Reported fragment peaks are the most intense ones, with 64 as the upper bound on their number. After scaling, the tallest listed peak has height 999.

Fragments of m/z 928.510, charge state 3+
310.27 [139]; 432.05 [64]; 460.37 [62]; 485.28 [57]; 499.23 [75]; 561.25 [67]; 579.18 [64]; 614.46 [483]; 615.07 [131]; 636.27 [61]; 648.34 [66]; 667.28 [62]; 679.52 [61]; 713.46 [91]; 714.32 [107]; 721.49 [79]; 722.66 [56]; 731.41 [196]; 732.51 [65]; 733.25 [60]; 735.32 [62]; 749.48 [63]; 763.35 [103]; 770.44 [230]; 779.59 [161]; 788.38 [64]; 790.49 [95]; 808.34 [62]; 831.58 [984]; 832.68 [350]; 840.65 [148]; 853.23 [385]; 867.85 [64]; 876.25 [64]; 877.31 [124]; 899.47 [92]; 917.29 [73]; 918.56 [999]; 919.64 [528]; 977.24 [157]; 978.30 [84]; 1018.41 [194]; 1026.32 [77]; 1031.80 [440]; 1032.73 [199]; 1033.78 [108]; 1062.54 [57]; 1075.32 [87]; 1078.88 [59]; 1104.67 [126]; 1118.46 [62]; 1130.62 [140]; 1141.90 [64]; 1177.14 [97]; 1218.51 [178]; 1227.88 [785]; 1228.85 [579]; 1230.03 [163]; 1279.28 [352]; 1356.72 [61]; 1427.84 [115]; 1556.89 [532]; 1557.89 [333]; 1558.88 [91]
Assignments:
918.56: y(8)
831.58: y(7)
1227.88: y(11)
1228.85: y(11) iso1
1556.89: b(15)
919.64: y(8) iso1
614.46: y(11)²⁺
1031.80: y(9)
832.68: y(7) iso1
1557.89: b(15) iso1
1032.73: y(9) iso1
731.41: b(7)-H2O
1018.41: y(19)²⁺
977.24: b(19)²⁺
840.65: y(15)²⁺
1104.67: b(11)
877.31: b(17)²⁺
1427.84: b(14)
713.46: y(13)-H2O²⁺
721.49: a(7)
749.48: b(7)
636.27: b(6)
Proposed peptide: TTFTQGIGQGLHVSEPVISPTFVLVR, strong, 90%
Mods: none; Matched intensity: 64%; Backbone bonds with an ion: 8 of 25; Source protein: tRNA threonylcarbamoyladenosine biosynthesis protein TsaE (H641_06093, U1EX81); Protein positions: 273-298; Taxon: Cutibacterium granulosum

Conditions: The analysed material came from Cutibacterium granulosum DSM 20700. The proteins were cleaved with trypsin. How were the spectra acquired? On Orbitrap Fusion Lumos, using CID. The fragment scans are low resolution (about ±0.5 m/z).